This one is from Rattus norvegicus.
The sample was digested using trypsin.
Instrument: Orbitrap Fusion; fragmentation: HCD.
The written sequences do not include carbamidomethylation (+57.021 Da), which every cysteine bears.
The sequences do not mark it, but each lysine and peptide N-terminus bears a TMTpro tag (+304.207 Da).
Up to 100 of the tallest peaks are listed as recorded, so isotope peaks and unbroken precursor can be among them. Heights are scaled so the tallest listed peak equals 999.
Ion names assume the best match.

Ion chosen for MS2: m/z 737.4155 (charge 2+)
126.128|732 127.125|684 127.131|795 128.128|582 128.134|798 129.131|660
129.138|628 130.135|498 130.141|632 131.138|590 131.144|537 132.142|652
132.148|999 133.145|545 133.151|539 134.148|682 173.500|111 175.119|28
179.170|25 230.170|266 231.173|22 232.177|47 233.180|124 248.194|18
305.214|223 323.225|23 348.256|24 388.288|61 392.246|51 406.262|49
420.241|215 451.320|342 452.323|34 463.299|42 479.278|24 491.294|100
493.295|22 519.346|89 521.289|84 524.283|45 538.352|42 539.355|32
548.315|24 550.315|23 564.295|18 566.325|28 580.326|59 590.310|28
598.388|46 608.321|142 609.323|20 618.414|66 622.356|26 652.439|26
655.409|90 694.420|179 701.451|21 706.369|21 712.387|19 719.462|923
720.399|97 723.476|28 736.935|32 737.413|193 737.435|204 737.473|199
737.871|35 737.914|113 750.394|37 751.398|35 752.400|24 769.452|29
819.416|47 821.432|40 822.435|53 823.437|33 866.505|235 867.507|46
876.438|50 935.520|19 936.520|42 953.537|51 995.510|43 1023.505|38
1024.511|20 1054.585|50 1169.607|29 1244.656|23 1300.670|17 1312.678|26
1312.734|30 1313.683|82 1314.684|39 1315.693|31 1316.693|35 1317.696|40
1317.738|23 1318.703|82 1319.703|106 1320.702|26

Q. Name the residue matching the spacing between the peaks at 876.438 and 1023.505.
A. The residue mass of phenylalanine (F) is 147.068, which matches the gap of 147.067.

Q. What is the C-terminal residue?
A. K (lysine).

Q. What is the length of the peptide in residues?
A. Residue count: 8.

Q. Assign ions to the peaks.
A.
- y1, 451.32
- y2, 598.39
- y3, 655.41
- y4, 769.45
- y5, 866.51
- y6, 953.54
- y7, 1054.59
- b1, 420.24
- b2, 521.29
- b3, 608.32
- b5, 819.42
- b6, 876.44
- b7, 1023.51
- y6-H2O, 935.52
- b3-H2O, 590.31
- a1, 392.25
- a2, 493.30
- a3, 580.33
- a7, 995.51
- prec++, 737.41
- tag ion, 305.21
- tag reporter, 126.13
- tag reporter, 127.13
- tag reporter, 127.13
- tag reporter, 128.13
- tag reporter, 128.13
- tag reporter, 129.13
- tag reporter, 129.14
- tag reporter, 130.14
- tag reporter, 130.14
- tag reporter, 131.14
- tag reporter, 131.14
- tag reporter, 132.14
- tag reporter, 132.15
- tag reporter, 133.15
- tag reporter, 133.15
- tag reporter, 134.15
- y1 isotope, 452.32
- b3 isotope, 609.32
- y5 isotope, 867.51
- b7 isotope, 1024.51

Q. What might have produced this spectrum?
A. DTSPNGFK
Confidence in the match: 0.99